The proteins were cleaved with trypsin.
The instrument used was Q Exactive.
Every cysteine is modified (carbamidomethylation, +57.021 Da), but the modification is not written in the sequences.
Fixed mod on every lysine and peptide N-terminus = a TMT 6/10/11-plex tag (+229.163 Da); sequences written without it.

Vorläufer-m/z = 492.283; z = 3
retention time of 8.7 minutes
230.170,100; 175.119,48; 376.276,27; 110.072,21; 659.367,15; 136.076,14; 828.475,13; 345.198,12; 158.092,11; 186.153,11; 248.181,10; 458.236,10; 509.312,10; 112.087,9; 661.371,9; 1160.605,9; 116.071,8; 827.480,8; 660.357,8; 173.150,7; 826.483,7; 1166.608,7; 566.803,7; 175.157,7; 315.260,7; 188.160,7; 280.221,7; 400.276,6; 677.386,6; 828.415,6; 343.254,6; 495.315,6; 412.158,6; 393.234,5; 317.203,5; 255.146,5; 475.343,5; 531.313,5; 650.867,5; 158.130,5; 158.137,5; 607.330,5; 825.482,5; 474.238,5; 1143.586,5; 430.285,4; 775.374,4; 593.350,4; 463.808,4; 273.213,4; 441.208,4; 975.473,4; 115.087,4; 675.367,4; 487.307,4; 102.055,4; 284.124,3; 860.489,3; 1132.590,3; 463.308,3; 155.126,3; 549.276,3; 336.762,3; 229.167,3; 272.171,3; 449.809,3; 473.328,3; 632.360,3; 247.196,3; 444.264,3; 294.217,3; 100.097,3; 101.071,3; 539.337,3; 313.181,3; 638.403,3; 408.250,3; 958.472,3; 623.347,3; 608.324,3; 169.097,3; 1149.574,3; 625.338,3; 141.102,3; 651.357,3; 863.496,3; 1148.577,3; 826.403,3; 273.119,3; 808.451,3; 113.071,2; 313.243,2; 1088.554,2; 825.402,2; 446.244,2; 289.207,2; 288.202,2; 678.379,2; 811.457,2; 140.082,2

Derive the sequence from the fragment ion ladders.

With m/z 492.283 and charge 3+, the precursor has a neutral mass of 1473.827 Da.

y series, C-terminal residue first, counted from water plus a proton (19.018):
y1 175.119: +156.101 = R
y? 458.236: +283.117 = a gap, perhaps P + W
y? 1132.590: +674.354 = residues not identified by this step
Delta mass, final y ion to intact peptide (MH+): 342.24 = L/I with the terminal +229.16

Series: b; read from: N-terminus; start: a proton (1.007):
b1 343.254: +342.247 = L/I with the terminal +229.16
b2 400.276: +57.022 = G
b3 531.313: +131.037 = M
b4 660.357: +129.044 = E

Given the precursor mass, the b ion at 660.357 and the y ion at 458.236 break bonds that are 357.25 apart: K(+229.16)

These singly charged ions give only part of the sequence: LGMEK(283.117 Da)R. L stands for leucine or isoleucine, which have the same mass.

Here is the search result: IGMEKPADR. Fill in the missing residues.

Gap 283.117 -> PAD (283.117)
The peptide's calculated mass is 1473.838 Da.

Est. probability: 99%
Labelled peaks: 102.06 imm. E | 112.09 imm. R-NH3 | 158.09 y1-NH3 | 175.12 y1 | 230.17 tag ion | 273.12 y2-NH3 | 284.12 int(PAD) | 315.26 a1 | 343.25 b1 | 400.28 b2 | 408.25 y5++ | 441.21 y4-NH3 | 458.24 y4 | 509.31 b5++ | 531.31 b3 | 566.80 y8++ | 593.35 b7++ | 632.36 a4 | 650.87 b8++ | 660.36 b4 | 675.37 int(GMEK) | 1132.59 y8